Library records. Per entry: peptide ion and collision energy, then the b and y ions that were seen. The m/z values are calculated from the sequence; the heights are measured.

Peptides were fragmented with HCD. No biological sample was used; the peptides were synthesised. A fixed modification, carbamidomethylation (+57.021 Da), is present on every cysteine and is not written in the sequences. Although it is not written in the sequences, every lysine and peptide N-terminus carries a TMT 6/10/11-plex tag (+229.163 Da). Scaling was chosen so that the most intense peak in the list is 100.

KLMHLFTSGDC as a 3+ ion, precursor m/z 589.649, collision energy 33
179.048|75 = y1
294.075|18 = y2
351.097|5 = y3
416.280|10 = b3(2+)
438.129|6 = y4
484.809|100 = b4(2+)
539.177|4 = y5
541.351|82 = b5(2+)
587.428|3 = b1
614.886|50 = b6(2+)
665.409|17 = b7(2+)
708.926|8 = b8(2+)
737.436|10 = b9(2+)
794.950|66 = b10(2+)
831.553|5 = b3
968.612|4 = b4

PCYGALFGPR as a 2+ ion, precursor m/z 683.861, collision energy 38
175.119|100 = y1
272.172|21 = y2
327.223|2 = b1
329.193|21 = y3
359.206|2 = y7(2+)
476.262|17 = y4
487.254|27 = b2
589.346|9 = y5
650.317|13 = b3
660.383|6 = y6
707.338|37 = b4
717.404|28 = y7
778.376|97 = b5
880.468|17 = y8
891.460|69 = b6
1038.528|27 = b7
1040.498|20 = y9
1095.549|19 = b8

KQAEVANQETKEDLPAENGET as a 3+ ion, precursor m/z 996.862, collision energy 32
249.108|3 = y2
294.218|3 = b1(2+)
306.130|2 = y3
358.247|5 = b2(2+)
393.766|5 = b3(2+)
420.173|5 = y4
458.287|35 = b4(2+)
507.821|32 = b5(2+)
543.340|33 = b6(2+)
549.215|5 = y5
587.428|9 = b1
600.361|25 = b7(2+)
620.252|1 = y6
664.390|22 = b8(2+)
715.487|1 = b2
717.305|63 = y7
728.912|26 = b9(2+)
779.435|7 = b10(2+)
786.524|3 = b3
830.389|10 = y8
915.566|7 = b4
958.064|12 = b11(2+)
1014.635|8 = b5
1022.586|14 = b12(2+)
1080.099|100 = b13(2+)
1085.672|7 = b6
1136.641|77 = b14(2+)
1185.168|2 = b15(2+)
1199.715|4 = b7
1220.686|12 = b16(2+)
1285.208|11 = b17(2+)
1327.773|1 = b8
1342.229|3 = b18(2+)
1370.740|2 = b19(2+)
1431.716|1 = y11
1456.816|1 = b9
1532.764|1 = y12

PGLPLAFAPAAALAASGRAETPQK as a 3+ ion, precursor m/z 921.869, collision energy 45
376.276|27 = y1
384.244|100 = b2
497.328|75 = b3
504.334|5 = y2
594.381|6 = b4
601.387|40 = y3
601.838|1 = y9(2+)
637.357|2 = y10(2+)
702.435|11 = y4
707.465|26 = b5
764.936|1 = y13(2+)
778.502|36 = b6
800.454|1 = y14(2+)
831.477|4 = y5
884.499|7 = y16(2+)
902.514|7 = y6
920.018|1 = y17(2+)
925.571|18 = b7
996.608|19 = b8
1115.637|3 = y8
1202.669|3 = y9
1273.706|3 = y10
1344.743|6 = y11
1457.827|3 = y12
1528.865|4 = y13
1599.902|3 = y14
1767.991|11 = y16
1839.029|2 = y17
1986.097|2 = y18

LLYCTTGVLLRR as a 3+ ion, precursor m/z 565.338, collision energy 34
166.114|3 = y2(2+)
175.119|100 = y1
222.656|2 = y3(2+)
279.198|12 = y4(2+)
328.732|7 = y5(2+)
331.220|5 = y2
343.254|29 = b1
357.243|18 = y6(2+)
407.767|17 = y7(2+)
444.304|17 = y3
456.338|62 = b2
458.290|13 = y8(2+)
538.306|11 = y9(2+)
557.388|24 = y4
619.402|58 = b3
619.837|15 = y10(2+)
656.457|4 = y5
676.379|26 = y11(2+)
713.478|16 = y6
760.447|40 = b11(2+)
779.432|18 = b4
814.526|7 = y7
880.480|10 = b5
915.573|3 = y8
981.528|5 = b6
1038.549|13 = b7
1137.618|5 = b8
1250.702|2 = b9

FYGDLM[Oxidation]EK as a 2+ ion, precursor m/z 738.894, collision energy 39
376.276|48 = y1
377.239|67 = b1
505.318|25 = y2
540.302|25 = b2
597.323|10 = b3
652.354|4 = y3
712.350|100 = b4
765.438|7 = y4
825.434|19 = b5
937.486|3 = y6
972.470|1 = b6
1100.550|4 = y7